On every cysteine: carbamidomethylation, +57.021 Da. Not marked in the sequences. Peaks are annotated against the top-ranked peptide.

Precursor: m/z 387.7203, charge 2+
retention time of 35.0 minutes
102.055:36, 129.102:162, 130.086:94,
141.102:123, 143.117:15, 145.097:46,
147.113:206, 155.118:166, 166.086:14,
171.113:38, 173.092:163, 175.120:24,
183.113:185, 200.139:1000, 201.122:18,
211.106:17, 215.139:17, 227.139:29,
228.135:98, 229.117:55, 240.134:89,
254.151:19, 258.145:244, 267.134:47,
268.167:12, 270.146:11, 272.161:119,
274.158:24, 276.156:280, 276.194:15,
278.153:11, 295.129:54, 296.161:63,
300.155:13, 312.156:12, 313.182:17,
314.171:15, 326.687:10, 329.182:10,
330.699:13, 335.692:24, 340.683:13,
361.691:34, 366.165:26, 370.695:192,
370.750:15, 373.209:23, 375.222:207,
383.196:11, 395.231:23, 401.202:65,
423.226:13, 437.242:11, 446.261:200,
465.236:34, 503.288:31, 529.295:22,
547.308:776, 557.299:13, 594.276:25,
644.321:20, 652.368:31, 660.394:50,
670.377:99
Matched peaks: 102.06: immonium E, 129.10: y1-H2O, 130.09: y1-NH3, 143.12: internal AV-CO, 145.10: internal TA-CO, 147.11: y1, 171.11: internal AV, 173.09: internal TA, 200.14: a2, 201.12: internal VE-CO, 211.11: b2-NH3, 215.14: internal IT, 228.14: b2, 229.12: internal VE, 254.15: internal TAV-H2O, 258.15: y2-H2O, 272.16: internal TAV, 274.16: y5++, 276.16: y2, 300.16: internal AVE, 312.16: b3-NH3, 329.18: b3, 330.70: y6++, 375.22: y3, 383.20: b4-NH3, 401.20: internal TAVE, 446.26: y4, 529.30: y5-H2O, 547.31: y5, 660.39: y6
Matches:
1. NITAVEK (0.99)
PTMs: none
Molecular formula: C33H59N9O12
Theoretical neutral mass: 773.4283 Da
Share of listed intensity explained: 73%
Bond coverage: 6 of 6
Observed mass: 773.426 Da

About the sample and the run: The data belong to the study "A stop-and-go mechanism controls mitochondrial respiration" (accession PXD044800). Source species: Saccharomyces cerevisiae. Recorded for this sample: material: mitochondria. The proteins had been digested by trypsin. Tandem mass spectra were obtained on Orbitrap Exploris 480.